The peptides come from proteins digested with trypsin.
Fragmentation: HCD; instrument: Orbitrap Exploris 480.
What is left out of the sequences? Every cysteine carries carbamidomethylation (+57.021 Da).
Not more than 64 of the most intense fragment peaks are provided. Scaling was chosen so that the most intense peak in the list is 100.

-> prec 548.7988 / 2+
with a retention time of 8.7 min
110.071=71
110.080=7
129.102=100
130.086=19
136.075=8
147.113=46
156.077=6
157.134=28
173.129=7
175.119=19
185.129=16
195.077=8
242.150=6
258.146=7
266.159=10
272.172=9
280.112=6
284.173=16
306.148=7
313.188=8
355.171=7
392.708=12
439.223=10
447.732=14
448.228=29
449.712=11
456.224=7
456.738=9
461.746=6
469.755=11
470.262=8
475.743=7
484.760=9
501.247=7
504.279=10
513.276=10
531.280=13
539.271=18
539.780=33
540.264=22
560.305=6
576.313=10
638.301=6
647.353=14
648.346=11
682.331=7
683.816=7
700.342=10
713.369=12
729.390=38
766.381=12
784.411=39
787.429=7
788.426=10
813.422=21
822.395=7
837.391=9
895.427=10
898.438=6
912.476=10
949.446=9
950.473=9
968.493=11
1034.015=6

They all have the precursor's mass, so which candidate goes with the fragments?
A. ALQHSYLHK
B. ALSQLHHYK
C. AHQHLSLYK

A, ALQHSYLHK. Matching b and y ions: 14 for A, 8 for B and 5 for C.

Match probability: 99%
Peaks accounted for: 110.071 imm H | 129.102 y1-H2O | 130.086 y1-NH3 | 136.075 imm Y | 147.113 y1 | 157.134 a2 | 185.129 b2 | 242.150 internal LQ | 266.159 y2-H2O | 284.173 y2 | 313.188 b3 | 392.708 y6(2+) | 447.732 y7-H2O(2+) | 448.228 y7-NH3(2+) | 456.738 y7(2+) | 475.743 b8(2+) | 501.247 internal HSYL | 504.279 y8-H2O(2+) | 513.276 y8(2+) | 647.353 y5 | 682.331 b6-H2O | 700.342 b6 | 784.411 y6 | 813.422 b7 | 912.476 y7 | 950.473 b8